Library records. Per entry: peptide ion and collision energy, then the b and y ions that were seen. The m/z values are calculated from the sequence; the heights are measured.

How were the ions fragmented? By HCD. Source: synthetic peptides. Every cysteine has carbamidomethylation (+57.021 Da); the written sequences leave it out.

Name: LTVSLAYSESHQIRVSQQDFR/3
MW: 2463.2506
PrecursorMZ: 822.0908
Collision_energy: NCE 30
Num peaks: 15
175.1190 45 y(1)
215.1390 216 b(2)
322.1874 606 y(2)
401.2395 98 b(4)
638.8415 42 y(10)(2+)
750.8870 90 y(12)(2+)
815.4083 90 y(13)(2+)
858.9243 400 y(14)(2+)
940.4559 736 y(15)(2+)
975.9745 999 y(16)(2+)
1032.5165 327 y(17)(2+)
1072.0426 82 b(19)(2+)
1076.0325 640 y(18)(2+)
1125.5668 244 y(19)(2+)
1176.0906 55 y(20)(2+)

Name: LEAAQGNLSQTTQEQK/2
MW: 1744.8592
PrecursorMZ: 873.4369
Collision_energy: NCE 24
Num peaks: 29
147.1128 135 y(1)
243.1339 310 b(2)
275.1714 168 y(2)
314.1711 479 b(3)
385.2082 305 b(4)
404.2140 228 y(3)
513.2667 301 b(5)
532.2725 193 y(4)
570.2882 92 b(6)
633.3203 272 y(5)
681.3364 222 y(12)(2+)
684.3311 130 b(7)
716.8550 355 y(13)(2+)
734.3679 318 y(6)
752.3735 523 y(14)(2+)
797.4152 256 b(8)
862.4265 277 y(7)
884.4472 79 b(9)
949.4585 999 y(8)
1012.5058 74 b(10)
1062.5426 293 y(9)
1113.5535 64 b(11)
1176.5854 248 y(10)
1233.6069 969 y(11)
1342.6598 78 b(13)
1361.6655 320 y(12)
1432.7026 131 y(13)
1471.7023 55 b(14)
1503.7397 91 y(14)

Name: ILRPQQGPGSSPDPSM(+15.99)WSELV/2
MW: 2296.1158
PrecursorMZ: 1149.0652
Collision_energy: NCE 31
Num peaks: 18
231.1703 75 y(2)
383.2765 492 b(3)
608.3879 112 b(5)
633.3243 73 y(5)
736.4464 207 b(6)
780.3597 58 y(6)
793.4679 206 b(7)
832.9067 158 b(16)(2+)
925.9464 82 b(17)(2+)
947.5421 79 b(9)
964.4445 174 y(8)
969.4623 65 b(18)(2+)
1034.5741 209 b(10)
1121.6062 546 b(11)
1176.5242 113 y(10)
1333.6859 999 b(13)
1517.7706 118 b(15)
1664.8060 123 b(16)